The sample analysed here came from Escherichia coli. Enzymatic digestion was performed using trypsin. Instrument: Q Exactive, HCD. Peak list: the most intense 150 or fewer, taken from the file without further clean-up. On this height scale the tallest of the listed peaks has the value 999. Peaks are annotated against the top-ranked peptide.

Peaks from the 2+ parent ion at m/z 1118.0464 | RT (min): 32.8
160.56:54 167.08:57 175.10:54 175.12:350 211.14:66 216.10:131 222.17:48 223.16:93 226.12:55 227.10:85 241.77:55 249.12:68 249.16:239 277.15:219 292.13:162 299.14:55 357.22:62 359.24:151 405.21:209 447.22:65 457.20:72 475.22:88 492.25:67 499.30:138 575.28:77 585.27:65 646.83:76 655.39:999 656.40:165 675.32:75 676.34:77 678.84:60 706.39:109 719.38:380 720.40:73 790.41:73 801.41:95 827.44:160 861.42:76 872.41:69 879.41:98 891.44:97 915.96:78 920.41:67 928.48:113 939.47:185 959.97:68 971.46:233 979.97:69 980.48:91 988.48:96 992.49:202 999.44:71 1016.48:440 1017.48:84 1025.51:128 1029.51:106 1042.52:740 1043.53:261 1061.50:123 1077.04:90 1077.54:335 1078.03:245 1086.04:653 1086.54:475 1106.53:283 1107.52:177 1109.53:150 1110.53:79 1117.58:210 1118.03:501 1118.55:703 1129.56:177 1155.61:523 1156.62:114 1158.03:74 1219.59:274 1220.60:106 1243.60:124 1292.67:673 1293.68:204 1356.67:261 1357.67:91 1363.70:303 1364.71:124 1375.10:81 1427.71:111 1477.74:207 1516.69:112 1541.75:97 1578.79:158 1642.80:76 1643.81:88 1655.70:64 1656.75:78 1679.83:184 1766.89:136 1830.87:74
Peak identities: 175.12 is y1 +R, 359.24 is y3 +AI, 719.38 is y7, 891.44 is y9 +GD, 992.49 is y10 +T, 1106.53 is y11 +N, 1219.59 is y12 +I, 1356.67 is y13 +H, 678.84 is y13(2+), 1427.71 is y14 +A, 1541.75 is y15 +N, 1642.80 is y16 +T, 872.41 is y17(2+) +T, 1830.87 is y18 +S, 915.96 is y18(2+), 979.97 is y19(2+) +Q, 1061.50 is y20(2+) +Y, 277.15 is b2 +IY, 405.21 is b3 +Q, 492.25 is b4 +S, 879.41 is b8, 1016.48 is b9 +H, 1129.56 is b10 +I, 1243.60 is b11 +N, 1516.69 is b14 +TGD, 499.30 is y5-64, 655.39 is y7-64, 827.44 is y9-64, 928.48 is y10-64, 1042.52 is y11-64, 1155.61 is y12-64, 1292.67 is y13-64, 646.83 is y13-64(2+), 1363.70 is y14-64, 1477.74 is y15-64, 1578.79 is y16-64, 1766.89 is y18-64, 971.46 is y19-17(2+), 1029.51 is y20-64(2+), 475.22 is b4-17, 575.28 is b5-18, 676.34 is b6-18, 861.42 is b8-18, 999.44 is b9-17, 249.16 is a2, 1086.04 is parent-64(2+), 1109.53 is parent-17(2+), 980.48 is y19(2+) 13C, 1017.48 is b9 13C, 1043.53 is y11-64 13C, 1086.54 is parent-64(2+) 13C, 1107.52 is y11 13C, 1156.62 is y12-64 13C, 1220.60 is y12 13C, 1293.68 is y13-64 13C, 1357.67 is y13 13C, 1364.71 is y14-64 13C, 1643.81 is y16 13C
Suggested sequence: IYQSTTNAHINTGDGVGM[+15.9949]AIR (99%)
PTMs: oxidation on M18 | Monoisotopic mass: 2234.0750 Da | Mass error: +1.5 ppm | Share of listed intensity explained: 71% | Taxon: Escherichia coli | Neutral mass: 2234.078 Da | Order taken from the database: G13-D14, G15-M18, A19-I20